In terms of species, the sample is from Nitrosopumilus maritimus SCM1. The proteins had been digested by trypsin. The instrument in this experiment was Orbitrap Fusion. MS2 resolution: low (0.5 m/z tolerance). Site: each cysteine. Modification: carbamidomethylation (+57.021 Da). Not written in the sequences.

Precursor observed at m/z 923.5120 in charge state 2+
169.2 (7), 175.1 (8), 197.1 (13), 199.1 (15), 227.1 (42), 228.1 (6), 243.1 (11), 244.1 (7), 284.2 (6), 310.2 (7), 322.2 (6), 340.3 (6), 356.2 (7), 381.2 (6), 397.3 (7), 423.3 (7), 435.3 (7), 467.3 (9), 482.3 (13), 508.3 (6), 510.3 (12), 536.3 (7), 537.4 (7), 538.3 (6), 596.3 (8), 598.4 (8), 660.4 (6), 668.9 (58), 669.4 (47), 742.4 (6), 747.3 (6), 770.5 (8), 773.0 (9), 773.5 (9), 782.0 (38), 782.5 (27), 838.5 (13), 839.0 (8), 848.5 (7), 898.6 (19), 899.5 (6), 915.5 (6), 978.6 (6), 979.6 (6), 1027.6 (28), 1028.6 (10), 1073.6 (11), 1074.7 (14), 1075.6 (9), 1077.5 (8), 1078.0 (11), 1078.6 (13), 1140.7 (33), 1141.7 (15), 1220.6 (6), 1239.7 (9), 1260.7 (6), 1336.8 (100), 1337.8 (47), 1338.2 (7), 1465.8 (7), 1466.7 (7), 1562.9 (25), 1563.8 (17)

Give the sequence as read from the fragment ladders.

Converting the precursor at m/z 923.5120 (2+) to neutral mass gives 1845.009 Da.

Start at 19.018 (water plus a proton) and follow the y series from the C-terminus:
y1 175.1: +156.1 = R
y2 322.2: +147.1 = F
y3 435.3: +113.1 = L/I
y4 598.4: +163.1 = Y
y5 669.4: +71.0 = A
y6 770.5: +101.1 = T
y7 898.6: +128.1 = K/Q
y8 1027.6: +129.0 = E
y9 1140.7: +113.1 = L/I
y10 1239.7: +99.0 = V
y11 1336.8: +97.1 = P
y12 1465.8: +129.0 = E
y13 1562.9: +97.1 = P
Remaining mass between the last y ion and MH+: 283.1 = perhaps P + W (order unknown)

b series from the N-terminal end, starting value H+ (1.007):
b ion 284.2: +283.2 = perhaps P + W (order unknown)
b ion 381.2: +97.0 = P
b ion 510.3: +129.1 = E

Partial sequence: [gap 283.2]PEPVLE(K/Q)TAYLFR. Each L may be isoleucine.

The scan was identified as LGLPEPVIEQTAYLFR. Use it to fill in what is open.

The gap of 283.2 is LGL, calculated 283.190.
Total: 1845.004 Da calculated, 1845.009 Da from the precursor.

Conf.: high
Matched peaks: 175.1 y_1, 284.2 b_3, 322.2 y_2, 381.2 b_4, 435.3 y_3, 482.3 a_5, 510.3 b_5, 598.4 y_4, 668.9 y_11++, 669.4 y_5, 770.5 y_6, 773.0 y_13-H2O++, 782.0 y_13++, 838.5 y_14++, 898.6 y_7, 899.5 y_7 M+1, 1027.6 y_8, 1028.6 y_8 M+1, 1140.7 y_9, 1141.7 y_9 M+1, 1239.7 y_10, 1336.8 y_11, 1337.8 y_11 M+1, 1465.8 y_12, 1466.7 y_12 M+1, 1562.9 y_13, 1563.8 y_13 M+1